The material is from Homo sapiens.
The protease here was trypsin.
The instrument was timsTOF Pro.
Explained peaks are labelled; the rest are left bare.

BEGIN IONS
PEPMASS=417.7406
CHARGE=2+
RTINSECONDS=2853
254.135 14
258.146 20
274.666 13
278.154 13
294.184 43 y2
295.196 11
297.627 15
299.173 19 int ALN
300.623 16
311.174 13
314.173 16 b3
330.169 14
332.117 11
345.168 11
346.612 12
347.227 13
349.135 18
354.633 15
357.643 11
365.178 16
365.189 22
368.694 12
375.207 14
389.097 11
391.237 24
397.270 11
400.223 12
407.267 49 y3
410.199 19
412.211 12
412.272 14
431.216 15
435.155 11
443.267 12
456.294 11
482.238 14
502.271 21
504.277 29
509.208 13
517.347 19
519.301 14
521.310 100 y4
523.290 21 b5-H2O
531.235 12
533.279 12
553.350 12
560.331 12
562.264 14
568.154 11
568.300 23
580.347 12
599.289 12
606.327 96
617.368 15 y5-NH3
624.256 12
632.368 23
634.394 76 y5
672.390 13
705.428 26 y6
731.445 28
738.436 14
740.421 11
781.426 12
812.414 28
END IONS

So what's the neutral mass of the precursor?
833.467 Da = 2 × (m/z − 1.00728).

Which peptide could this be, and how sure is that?
EALNLFK (confident, 98%)